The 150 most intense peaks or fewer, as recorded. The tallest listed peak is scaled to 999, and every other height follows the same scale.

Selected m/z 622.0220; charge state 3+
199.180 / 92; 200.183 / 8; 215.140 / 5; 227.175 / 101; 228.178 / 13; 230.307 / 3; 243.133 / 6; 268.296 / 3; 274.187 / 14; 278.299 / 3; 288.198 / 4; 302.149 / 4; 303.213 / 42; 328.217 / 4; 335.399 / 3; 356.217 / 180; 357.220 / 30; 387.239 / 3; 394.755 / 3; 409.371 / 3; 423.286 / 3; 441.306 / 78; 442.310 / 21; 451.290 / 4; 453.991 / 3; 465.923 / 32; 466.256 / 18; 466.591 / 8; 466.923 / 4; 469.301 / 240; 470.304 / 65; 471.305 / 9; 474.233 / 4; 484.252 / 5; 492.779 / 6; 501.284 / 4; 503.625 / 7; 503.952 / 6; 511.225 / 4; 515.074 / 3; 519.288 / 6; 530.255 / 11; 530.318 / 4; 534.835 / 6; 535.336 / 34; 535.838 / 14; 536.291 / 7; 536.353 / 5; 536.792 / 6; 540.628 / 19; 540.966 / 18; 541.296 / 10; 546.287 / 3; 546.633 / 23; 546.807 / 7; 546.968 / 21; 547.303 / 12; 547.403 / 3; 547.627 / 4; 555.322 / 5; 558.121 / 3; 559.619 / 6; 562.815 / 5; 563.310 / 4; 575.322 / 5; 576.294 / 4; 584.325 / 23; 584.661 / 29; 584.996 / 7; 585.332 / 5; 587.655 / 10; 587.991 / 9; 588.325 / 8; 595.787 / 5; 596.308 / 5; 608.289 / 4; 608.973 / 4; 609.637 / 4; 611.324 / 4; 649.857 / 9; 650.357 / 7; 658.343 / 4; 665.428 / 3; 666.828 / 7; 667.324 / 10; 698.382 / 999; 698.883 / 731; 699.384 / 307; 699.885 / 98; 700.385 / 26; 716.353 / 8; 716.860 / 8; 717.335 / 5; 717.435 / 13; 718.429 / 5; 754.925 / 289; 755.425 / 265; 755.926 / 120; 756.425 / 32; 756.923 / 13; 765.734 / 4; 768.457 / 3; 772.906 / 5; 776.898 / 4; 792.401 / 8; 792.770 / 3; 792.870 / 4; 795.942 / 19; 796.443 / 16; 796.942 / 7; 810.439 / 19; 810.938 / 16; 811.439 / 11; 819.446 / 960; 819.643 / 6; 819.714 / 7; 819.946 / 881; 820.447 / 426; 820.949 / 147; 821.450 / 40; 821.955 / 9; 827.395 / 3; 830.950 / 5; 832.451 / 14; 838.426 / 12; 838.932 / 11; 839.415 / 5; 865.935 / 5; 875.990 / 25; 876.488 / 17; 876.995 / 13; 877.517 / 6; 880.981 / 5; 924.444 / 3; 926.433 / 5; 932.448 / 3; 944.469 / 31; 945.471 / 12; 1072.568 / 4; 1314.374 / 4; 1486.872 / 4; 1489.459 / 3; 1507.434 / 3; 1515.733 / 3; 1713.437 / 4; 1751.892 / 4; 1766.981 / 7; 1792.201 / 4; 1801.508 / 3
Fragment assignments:
- y2 +VR, 274.187
- y9²⁺, 492.779
- y10²⁺ +S, 536.291
- y12²⁺ +VQ, 649.857
- y13²⁺ +P, 698.382
- y14²⁺ +I, 754.925
- y15²⁺ +E, 819.446
- y15³⁺, 546.633
- y16²⁺ +L, 875.990
- y16³⁺, 584.325
- b2 +LL, 227.175
- b3 +E, 356.217
- b4 +I, 469.301
- b6 +PV, 665.428
- b15²⁺, 795.942
- y15-H2O²⁺, 810.439
- b4-H2O, 451.290
- a2, 199.180
- a4, 441.306
- int LE-CO, 215.140
- int LE, 243.133
- a2 isotope, 200.183
- b2 isotope, 228.178
- b3 isotope, 357.220
- a4 isotope, 442.310
- b4 isotope, 470.304
- b4 2nd isotope, 471.305
- y10²⁺ isotope, 536.792
- y15³⁺ isotope, 546.968
- y15³⁺ 2nd isotope, 547.303
- y16³⁺ isotope, 584.661
- y16³⁺ 2nd isotope, 584.996
- y16³⁺ 3rd isotope, 585.332
- y12²⁺ isotope, 650.357
- y13²⁺ isotope, 698.883
- y13²⁺ 2nd isotope, 699.384
- y13²⁺ 3rd isotope, 699.885
- y14²⁺ isotope, 755.425
- y14²⁺ 2nd isotope, 755.926
- y14²⁺ 3rd isotope, 756.425
- b15²⁺ isotope, 796.443
- b15²⁺ 2nd isotope, 796.942
- y15-H2O²⁺ isotope, 810.938
- y15-H2O²⁺ 2nd isotope, 811.439
- y15²⁺ isotope, 819.946
- y15²⁺ 2nd isotope, 820.447
- y15²⁺ 3rd isotope, 820.949
- y16²⁺ isotope, 876.488
- y16²⁺ 2nd isotope, 876.995
First choice: LLEIPVQSGLGEKPEVR
Estimated confidence: 90%
Formula: C83H142N22O26
Calculated monoisotopic mass: 1863.0466 Da
Error: -1.3 ppm
Matched intensity: 89%
Cleavages seen: 9 of 16
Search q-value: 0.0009
Order taken from the database: G9-E15, V16-R17

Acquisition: Sample details: organism: acid mine drainage microbial community; material: biofilm; time: time point 0; setting: laboratory bioreactor, 40 °C, aerobic. Digestion of the proteins employed trypsin. The instrument in this experiment was LTQ Orbitrap Velos; ions were fragmented by CID.